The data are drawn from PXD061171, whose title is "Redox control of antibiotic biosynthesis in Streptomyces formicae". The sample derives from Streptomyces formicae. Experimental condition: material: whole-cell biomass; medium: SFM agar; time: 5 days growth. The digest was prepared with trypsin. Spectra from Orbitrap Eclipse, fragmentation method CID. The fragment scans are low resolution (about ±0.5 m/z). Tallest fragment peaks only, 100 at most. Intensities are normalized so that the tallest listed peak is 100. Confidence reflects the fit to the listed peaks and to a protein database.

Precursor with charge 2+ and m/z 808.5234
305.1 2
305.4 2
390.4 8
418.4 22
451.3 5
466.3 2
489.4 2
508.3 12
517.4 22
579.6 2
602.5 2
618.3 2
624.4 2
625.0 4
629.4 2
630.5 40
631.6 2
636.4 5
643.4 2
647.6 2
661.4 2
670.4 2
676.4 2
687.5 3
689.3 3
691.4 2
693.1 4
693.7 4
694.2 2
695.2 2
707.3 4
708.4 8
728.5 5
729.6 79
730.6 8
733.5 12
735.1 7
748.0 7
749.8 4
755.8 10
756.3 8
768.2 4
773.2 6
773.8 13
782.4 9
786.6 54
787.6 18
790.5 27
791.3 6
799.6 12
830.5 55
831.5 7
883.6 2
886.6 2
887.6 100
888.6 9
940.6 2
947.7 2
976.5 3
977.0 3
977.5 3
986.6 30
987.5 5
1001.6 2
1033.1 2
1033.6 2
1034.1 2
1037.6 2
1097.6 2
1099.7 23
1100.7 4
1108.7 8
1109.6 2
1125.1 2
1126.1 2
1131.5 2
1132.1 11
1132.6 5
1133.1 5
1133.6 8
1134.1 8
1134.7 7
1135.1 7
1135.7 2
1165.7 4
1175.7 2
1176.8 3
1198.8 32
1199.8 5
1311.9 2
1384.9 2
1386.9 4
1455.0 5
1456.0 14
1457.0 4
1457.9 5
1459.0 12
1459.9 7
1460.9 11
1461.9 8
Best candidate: (tmtpro)-IVLVGPPGAGK(tmtpro) 0.99
Mods: a TMTpro tag on the N-terminus and a TMTpro tag on K11; Monoisotopic mass: 1615.0318 Da; Error: +0.3 ppm; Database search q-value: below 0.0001; Source protein: Adenylate kinase (adk, A0ABY3WJ06); Residues: 3-13; Species: Streptomyces formicae; Precursor neutral mass: 1615.032 Da
What each peak is:
390.4 a1
418.4 b1
451.3 y1
489.4 a2
508.3 y2
517.4 b2
602.5 a3
630.5 b3
631.6 b3 isotope
636.4 y4
729.6 b4
730.6 b4 isotope
733.5 y5
786.6 b5
787.6 b5 isotope
799.6 prec-18^2+
830.5 y6
831.5 y6 isotope
883.6 b6
887.6 y7
888.6 y7 isotope
986.6 y8
987.5 y8 isotope
1037.6 b8
1099.7 y9
1100.7 y9 isotope
1108.7 b9
1109.6 b9 isotope
1165.7 b10
1198.8 y10
1199.8 y10 isotope